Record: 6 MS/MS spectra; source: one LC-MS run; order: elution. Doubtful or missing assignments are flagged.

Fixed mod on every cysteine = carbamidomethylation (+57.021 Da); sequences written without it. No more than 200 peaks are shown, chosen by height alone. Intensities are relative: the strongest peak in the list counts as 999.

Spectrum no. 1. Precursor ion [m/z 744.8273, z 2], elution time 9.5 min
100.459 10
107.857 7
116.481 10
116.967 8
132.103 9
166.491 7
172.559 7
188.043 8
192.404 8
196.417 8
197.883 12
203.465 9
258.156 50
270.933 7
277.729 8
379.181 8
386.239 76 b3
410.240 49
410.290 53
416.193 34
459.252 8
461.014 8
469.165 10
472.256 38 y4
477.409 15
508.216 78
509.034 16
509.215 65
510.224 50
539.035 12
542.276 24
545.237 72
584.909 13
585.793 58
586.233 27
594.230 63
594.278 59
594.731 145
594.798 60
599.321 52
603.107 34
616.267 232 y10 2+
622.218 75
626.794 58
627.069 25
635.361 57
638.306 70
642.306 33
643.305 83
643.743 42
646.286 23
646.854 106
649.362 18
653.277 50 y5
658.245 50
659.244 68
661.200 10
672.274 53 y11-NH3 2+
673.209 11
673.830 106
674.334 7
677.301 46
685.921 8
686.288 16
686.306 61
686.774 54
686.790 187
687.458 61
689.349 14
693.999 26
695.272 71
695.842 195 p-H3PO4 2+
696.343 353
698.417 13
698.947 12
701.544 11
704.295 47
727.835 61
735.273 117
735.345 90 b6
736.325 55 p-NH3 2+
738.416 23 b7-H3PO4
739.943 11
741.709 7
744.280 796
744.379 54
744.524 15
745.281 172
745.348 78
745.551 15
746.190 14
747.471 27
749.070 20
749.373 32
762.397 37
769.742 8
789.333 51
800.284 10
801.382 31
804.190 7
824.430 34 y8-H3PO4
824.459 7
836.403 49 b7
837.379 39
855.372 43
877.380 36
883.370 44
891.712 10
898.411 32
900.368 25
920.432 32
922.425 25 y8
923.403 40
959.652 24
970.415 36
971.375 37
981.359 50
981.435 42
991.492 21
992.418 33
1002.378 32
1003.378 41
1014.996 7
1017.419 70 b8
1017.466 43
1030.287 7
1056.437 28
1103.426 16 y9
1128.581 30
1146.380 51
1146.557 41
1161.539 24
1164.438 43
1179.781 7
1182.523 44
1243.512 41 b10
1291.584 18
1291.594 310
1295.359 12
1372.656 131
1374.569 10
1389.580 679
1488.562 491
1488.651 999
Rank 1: KEKT[Phospho]PATT[Phospho]PEAR, probability 0.90
Neutral mass: 1487.640 Da; Residues whose order the peaks leave open: K1-E2, P5-A6, P9-E10, A11-R12

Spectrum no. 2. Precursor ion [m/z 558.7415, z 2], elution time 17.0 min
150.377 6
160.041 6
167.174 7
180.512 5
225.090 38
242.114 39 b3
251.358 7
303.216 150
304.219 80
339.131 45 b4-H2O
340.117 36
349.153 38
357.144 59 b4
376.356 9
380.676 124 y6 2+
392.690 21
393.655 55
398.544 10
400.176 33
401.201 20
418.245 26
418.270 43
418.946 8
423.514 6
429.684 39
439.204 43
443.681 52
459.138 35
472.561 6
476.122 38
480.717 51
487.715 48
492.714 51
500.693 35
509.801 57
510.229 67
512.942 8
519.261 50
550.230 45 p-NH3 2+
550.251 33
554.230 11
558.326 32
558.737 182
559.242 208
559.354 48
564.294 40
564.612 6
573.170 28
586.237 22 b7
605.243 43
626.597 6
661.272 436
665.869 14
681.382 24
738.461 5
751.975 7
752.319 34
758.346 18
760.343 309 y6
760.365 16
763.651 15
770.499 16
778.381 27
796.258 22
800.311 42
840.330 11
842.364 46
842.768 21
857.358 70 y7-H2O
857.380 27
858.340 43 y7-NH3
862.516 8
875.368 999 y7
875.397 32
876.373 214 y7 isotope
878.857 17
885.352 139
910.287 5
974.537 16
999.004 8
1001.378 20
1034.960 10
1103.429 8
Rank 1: GPSDATGLY[Phospho]R, probability 0.85
Neutral mass: 1115.468 Da; Residues whose order the peaks leave open: G1-S3, A5-G7, L8-R10

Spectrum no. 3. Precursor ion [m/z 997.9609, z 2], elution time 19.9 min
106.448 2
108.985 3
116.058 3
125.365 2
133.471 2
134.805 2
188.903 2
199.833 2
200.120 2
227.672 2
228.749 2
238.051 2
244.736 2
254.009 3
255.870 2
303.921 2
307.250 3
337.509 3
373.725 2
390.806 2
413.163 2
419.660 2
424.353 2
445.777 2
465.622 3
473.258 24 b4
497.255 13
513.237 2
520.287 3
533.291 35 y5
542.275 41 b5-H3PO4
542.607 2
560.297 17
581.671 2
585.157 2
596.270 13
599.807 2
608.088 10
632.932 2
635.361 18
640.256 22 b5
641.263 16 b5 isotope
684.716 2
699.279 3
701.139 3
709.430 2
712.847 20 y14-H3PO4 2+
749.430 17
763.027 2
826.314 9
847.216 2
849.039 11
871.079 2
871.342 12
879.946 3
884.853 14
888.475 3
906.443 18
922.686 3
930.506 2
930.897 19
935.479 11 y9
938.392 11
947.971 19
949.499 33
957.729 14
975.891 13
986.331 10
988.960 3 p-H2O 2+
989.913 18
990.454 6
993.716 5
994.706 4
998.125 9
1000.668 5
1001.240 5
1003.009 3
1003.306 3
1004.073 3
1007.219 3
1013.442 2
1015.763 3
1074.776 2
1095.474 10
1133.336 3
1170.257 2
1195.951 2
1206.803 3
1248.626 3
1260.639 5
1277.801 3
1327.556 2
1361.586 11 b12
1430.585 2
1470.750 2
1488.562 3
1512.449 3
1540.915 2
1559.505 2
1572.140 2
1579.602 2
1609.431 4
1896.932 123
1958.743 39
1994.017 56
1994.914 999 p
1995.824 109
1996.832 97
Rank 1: IACKS[Phospho]PPPESVDTPTSTK, probability 0.90
Neutral mass: 1993.907 Da; Residues whose order the peaks leave open: I1-K4, P6-E9, S10-D12, P14-K18

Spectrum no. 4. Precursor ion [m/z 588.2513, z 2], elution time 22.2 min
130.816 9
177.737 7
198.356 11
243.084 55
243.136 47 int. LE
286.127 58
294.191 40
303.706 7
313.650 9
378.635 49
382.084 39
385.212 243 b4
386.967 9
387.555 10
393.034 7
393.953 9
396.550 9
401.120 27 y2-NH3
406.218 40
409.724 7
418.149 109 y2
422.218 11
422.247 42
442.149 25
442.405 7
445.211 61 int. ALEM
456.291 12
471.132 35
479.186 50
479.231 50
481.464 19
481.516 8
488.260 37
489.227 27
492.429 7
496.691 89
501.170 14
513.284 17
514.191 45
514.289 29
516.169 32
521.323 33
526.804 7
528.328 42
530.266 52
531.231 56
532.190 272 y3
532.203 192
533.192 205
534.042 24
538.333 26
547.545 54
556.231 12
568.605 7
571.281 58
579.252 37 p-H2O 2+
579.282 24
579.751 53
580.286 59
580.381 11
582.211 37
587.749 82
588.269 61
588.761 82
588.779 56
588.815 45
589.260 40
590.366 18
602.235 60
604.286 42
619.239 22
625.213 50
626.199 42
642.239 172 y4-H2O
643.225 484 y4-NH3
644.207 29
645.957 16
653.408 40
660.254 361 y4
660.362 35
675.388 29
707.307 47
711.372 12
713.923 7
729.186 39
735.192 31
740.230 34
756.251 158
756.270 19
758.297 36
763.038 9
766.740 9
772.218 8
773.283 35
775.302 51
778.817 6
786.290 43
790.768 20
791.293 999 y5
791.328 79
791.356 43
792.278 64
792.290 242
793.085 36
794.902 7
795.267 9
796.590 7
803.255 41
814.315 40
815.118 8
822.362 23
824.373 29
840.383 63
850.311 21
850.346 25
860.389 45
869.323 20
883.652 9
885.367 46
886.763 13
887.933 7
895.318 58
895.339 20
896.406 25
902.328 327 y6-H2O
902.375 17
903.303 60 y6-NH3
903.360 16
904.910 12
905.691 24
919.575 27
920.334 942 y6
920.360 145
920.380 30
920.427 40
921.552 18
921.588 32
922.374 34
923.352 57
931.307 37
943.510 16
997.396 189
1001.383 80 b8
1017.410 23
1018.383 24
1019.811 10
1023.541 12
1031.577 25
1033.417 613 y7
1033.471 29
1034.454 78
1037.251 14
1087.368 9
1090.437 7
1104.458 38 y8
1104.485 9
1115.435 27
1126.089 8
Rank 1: AALEMQNY[Phospho]R, probability 0.99
Neutral mass: 1174.488 Da; Residues whose order the peaks leave open: none

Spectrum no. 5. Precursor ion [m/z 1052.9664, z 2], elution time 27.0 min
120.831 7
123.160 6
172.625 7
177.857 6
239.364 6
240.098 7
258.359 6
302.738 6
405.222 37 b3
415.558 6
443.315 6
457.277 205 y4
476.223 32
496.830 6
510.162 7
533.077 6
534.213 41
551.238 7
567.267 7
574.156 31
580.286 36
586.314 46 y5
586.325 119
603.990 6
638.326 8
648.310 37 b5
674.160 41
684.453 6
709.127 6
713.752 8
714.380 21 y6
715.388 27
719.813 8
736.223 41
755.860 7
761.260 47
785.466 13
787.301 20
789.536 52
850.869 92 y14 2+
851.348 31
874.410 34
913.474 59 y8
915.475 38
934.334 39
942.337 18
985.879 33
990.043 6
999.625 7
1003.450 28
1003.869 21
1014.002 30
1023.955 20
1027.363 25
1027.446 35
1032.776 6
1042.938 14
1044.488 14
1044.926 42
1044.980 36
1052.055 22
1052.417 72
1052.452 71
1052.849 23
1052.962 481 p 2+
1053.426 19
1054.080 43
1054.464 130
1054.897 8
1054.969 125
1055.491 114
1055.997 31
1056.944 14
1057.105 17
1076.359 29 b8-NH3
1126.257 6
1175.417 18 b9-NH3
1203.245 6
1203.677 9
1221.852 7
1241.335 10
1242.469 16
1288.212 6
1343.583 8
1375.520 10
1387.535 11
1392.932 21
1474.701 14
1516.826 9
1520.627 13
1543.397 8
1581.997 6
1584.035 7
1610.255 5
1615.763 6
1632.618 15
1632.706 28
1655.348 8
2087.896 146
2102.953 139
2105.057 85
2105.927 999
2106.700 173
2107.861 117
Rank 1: QLYQDY[Phospho]SDVQAQEPNVK, probability 0.55 / QLYQDYS[Phospho]DVQAQEPNVK, probability 0.30
Too few site-determining ions to place the modification firmly.
Neutral mass: 2103.918 Da

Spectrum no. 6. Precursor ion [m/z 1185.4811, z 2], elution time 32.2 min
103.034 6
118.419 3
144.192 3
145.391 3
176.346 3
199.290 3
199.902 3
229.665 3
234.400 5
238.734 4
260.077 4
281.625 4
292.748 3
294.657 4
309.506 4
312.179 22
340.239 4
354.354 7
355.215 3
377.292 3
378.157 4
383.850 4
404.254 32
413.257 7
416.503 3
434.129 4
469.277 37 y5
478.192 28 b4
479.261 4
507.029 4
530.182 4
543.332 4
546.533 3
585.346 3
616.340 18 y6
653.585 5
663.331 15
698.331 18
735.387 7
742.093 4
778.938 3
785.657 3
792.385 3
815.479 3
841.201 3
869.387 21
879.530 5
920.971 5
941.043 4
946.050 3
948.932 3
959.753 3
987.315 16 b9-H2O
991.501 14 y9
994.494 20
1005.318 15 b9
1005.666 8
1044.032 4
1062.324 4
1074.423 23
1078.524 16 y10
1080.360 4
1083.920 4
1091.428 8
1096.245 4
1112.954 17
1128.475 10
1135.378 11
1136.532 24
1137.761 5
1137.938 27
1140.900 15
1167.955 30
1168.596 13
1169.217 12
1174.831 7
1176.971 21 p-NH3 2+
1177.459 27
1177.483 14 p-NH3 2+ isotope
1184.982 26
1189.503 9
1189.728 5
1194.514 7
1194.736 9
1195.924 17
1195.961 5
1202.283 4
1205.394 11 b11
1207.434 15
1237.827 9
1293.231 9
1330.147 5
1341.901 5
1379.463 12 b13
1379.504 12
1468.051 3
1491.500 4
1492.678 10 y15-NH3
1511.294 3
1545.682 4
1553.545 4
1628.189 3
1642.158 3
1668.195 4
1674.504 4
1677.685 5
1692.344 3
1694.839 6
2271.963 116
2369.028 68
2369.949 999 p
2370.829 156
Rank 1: FNSESES[Phospho]GSEASSPDYFGPPAK, probability 0.30 / FNSES[Phospho]ESGSEASSPDYFGPPAK, probability 0.25 / FNSESESGS[Phospho]EASSPDYFGPPAK, probability 0.25
Too few site-determining ions to place the modification firmly.
Neutral mass: 2368.948 Da

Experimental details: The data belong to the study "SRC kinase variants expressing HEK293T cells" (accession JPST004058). Sample species: Homo sapiens. Conditions of this sample: strain: HEK293T; material: cell lysate; extract: TiO2 phosphopeptide enrichment. Digestion of the proteins employed trypsin.